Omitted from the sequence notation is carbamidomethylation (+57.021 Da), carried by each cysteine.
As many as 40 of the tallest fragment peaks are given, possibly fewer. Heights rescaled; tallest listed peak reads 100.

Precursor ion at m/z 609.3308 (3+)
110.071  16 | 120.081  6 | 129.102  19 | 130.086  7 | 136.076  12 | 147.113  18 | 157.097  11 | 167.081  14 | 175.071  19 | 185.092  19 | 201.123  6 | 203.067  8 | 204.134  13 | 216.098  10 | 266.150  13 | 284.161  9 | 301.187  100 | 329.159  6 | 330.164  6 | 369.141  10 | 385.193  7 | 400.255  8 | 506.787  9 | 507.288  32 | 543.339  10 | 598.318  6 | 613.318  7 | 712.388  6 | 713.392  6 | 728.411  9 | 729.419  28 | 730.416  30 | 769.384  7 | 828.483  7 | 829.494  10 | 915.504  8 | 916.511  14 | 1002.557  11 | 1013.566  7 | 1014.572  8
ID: RASMVHSLIEAYALHK (possible)
Observed mass: 1824.971 Da
Identified fragments: immonium H 110.071; y1-18 129.102; y1-17 130.086; immonium Y 136.076; y1 147.113; b7^2 385.193; b11^2 598.318; b7 769.384

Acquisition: Organisms in this study: Homo sapiens and Mus musculus. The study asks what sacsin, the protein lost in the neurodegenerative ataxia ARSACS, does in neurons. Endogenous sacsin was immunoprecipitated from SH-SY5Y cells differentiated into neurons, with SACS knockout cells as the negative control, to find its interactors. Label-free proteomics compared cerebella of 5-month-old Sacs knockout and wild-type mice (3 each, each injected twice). Digestion: trypsin. Note that fragmentation was by HCD.